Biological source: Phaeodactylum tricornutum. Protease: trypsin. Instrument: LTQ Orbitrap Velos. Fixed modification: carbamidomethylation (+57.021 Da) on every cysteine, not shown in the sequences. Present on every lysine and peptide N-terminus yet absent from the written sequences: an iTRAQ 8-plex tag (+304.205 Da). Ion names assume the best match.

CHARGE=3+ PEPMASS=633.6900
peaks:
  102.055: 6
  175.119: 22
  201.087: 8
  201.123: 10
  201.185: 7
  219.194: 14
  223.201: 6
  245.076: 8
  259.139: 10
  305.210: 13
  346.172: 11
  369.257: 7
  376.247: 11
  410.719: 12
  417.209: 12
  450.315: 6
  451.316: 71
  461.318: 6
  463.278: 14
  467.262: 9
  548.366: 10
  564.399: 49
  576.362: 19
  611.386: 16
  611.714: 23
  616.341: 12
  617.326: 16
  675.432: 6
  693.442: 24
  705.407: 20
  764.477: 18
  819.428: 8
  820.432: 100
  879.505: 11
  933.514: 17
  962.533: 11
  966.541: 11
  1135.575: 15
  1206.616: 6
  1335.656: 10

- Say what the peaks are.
  102.055 (E immonium), 201.087 (internal AE), 201.123 (internal SI), 245.076 (internal ED), 305.210 (tag ion), 376.247 (b1), 451.316 (y1), 463.278 (b2), 548.366 (a3), 564.399 (y2), 576.362 (b3), 675.432 (y3-18), 693.442 (y3), 705.407 (b4), 764.477 (y4), 820.432 (b5), 879.505 (y5), 933.514 (b6), 966.541 (y6), 1135.575 (b8), 1206.616 (b9), 1335.656 (b10)

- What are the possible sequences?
  ASIEDLSDAELK (firm, 99%)

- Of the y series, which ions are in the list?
  y1, y2, y3, y4, y5 and y6.

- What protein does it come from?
  Phosphoglycerate kinase (PGK1, Q9M7P7), residues 44 to 55.